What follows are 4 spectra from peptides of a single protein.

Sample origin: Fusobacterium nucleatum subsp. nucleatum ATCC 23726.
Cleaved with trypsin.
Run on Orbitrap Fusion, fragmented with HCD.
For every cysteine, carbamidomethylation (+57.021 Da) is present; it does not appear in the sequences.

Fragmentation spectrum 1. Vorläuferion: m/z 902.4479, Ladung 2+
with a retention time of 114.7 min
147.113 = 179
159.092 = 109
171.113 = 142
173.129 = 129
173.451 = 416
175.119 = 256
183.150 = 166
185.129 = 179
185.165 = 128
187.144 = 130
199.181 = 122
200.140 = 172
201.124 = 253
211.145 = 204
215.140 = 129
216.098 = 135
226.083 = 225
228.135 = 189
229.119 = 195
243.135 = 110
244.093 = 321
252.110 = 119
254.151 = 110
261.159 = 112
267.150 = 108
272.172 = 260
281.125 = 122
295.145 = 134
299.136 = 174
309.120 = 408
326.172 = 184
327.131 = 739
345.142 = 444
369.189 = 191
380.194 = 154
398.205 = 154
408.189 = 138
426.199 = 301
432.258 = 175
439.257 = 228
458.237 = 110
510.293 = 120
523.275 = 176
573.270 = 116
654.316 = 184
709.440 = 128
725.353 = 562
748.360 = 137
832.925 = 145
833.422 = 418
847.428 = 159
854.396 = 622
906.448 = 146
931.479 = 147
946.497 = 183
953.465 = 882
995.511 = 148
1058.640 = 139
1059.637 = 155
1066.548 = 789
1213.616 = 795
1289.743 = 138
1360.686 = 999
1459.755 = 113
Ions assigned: {"y11": 1360.686, "y8": 953.465, "y10": 1213.616, "y9": 1066.548, "b3-H2O": 327.131, "y7": 854.396, "y6": 725.353, "b3": 345.142, "b7-H2O": 833.422, "b2": 244.093, "b4-H2O": 426.199, "y2": 272.172, "y1": 175.119, "TV internal": 201.124, "b2-H2O": 226.083, "VE internal": 229.119, "y3-NH3": 369.189, "y5": 654.316, "y4": 523.275, "a2": 216.098, "FF internal": 295.145, "TV-CO internal": 173.129, "HN internal": 252.110, "b5-H2O": 573.270, "y12": 1459.755, "FL internal": 261.159, "FF-CO internal": 267.150}
Interpretation: ENTVFFLVEAMHNPR - firm

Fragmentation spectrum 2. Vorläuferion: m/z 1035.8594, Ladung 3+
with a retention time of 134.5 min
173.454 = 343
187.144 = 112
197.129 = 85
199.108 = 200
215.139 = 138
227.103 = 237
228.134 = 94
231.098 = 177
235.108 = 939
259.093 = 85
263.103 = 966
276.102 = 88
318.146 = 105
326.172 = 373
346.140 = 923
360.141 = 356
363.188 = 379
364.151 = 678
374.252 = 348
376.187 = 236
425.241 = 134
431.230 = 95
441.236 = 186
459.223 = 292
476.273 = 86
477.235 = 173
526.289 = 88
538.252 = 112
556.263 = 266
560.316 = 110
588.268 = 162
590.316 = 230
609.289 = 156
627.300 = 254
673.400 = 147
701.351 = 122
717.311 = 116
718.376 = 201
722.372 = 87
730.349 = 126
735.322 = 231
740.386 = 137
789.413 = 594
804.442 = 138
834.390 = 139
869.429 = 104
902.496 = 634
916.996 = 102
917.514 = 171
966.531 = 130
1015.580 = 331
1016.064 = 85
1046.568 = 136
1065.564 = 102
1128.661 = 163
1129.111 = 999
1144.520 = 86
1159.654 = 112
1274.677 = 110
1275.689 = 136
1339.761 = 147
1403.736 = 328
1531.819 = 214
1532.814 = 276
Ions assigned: {"b2": 263.103, "a2": 235.108, "y8": 902.496, "y7": 789.413, "y3": 363.188, "EVP internal": 326.172, "TEE internal": 360.141, "y9": 1015.580, "b4-H2O": 459.223, "y14": 1532.814, "PTIED internal": 556.263, "PTIEDA internal": 627.300, "b3": 376.187, "b6": 735.322, "y5": 590.316, "y6": 718.376, "PT internal": 199.108, "PTIE internal": 441.236, "TE internal": 231.098, "b4": 477.235, "y10": 1128.661, "b5-H2O": 588.268, "y13-CH4SO": 1339.761, "b7": 834.390, "IT internal": 215.139, "y11": 1275.689, "y6-NH3": 701.351, "b6-H2O": 717.311, "IT-CO internal": 187.144, "NI internal": 228.134, "GAM(+15.99) internal": 276.102, "y4": 476.273, "VP internal": 197.129, "EE internal": 259.093}
Interpretation: DFITEEVPTIEDAIEGAM(+15.99)LIIAQNISEK - firm

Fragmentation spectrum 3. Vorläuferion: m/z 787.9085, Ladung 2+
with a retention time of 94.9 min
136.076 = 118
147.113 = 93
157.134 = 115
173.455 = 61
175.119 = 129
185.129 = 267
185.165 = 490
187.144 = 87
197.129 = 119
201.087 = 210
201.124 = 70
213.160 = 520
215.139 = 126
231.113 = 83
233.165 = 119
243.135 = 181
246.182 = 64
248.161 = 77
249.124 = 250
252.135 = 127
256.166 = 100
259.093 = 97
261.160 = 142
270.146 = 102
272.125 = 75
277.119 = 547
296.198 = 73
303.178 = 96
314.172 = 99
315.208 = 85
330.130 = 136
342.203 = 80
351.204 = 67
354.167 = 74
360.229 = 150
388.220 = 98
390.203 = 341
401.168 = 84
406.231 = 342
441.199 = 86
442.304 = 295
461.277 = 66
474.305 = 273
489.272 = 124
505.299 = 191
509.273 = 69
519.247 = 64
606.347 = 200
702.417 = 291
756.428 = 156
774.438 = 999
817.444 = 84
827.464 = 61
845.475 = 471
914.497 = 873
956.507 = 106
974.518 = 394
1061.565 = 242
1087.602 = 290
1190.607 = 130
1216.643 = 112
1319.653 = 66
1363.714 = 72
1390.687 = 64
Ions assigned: {"y8": 914.497, "y6": 702.417, "y4": 474.305, "b2": 185.129, "y9": 1061.565, "AEE internal": 330.130, "y10": 1190.607, "y1": 175.119, "a2": 157.134, "b3": 256.166, "PDLD internal": 441.199, "AAEE internal": 401.168, "y7": 817.444, "AAE internal": 272.125, "y11": 1319.653, "y12": 1390.687}
Interpretation: IAAEEFPDLDVTVR - firm
Likely interfering peptide: VLFELEAPATVGTTK/2 at m/z 788.43, with y1 147.113, b2 213.160, y2 248.161, b3 360.229, y4 406.231, b4 489.272, y5 505.299, y6 606.347, y8 774.438, y9 845.475, y10 974.518, y11 1087.602, y12 1216.643, y13 1363.714

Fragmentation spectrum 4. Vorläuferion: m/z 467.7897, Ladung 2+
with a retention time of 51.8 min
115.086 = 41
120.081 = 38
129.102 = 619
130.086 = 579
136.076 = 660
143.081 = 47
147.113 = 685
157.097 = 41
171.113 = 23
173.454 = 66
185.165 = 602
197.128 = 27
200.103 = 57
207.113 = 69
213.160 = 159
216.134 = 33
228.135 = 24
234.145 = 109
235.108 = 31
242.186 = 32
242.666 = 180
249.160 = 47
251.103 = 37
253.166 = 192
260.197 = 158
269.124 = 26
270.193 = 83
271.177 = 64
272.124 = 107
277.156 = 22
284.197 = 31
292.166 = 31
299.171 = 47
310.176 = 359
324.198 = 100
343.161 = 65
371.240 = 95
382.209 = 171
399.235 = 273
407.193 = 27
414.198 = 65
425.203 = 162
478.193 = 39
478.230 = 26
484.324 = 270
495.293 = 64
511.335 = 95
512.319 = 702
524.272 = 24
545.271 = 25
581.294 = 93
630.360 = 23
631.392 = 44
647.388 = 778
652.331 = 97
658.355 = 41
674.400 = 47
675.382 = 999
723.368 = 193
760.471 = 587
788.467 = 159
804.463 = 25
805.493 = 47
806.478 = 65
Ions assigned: {"b5": 675.382, "a5": 647.388, "b4": 512.319, "y1": 147.113, "immonium Y": 136.076, "y1-H2O": 129.102, "a6": 760.471, "y1-NH3": 130.086, "b3": 399.235, "a4": 484.324, "b2-NH3": 253.166, "b3-NH3": 382.209, "b6": 788.467, "y2": 260.197, "a3": 371.240, "b2": 270.193, "b4-NH3": 495.293, "IY-CO internal": 249.160, "b5-NH3": 658.355, "y2-H2O": 242.186, "y6-NH3": 804.463, "IY internal": 277.156}
Interpretation: IREIYLK - firm
Likely interfering peptide: LVAAGVDYK/2 at m/z 468.26, with b2 213.160, b3 284.197, y2 310.176, y3 425.203, y4 524.272, y5 581.294, y6 652.331, y7 723.368

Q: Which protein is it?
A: Tex-like protein N-terminal domain protein (HMPREF0397_1448, D5RE13).

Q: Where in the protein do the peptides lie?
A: DFITEEVPTIEDAIEGAMLIIAQNISEK (143-170), IREIYLK (177-183), ENTVFFLVEAMHNPR (343-357), IAAEEFPDLDVTVR (422-435).

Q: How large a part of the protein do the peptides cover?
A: That is 64 of 722 residues, so 9%.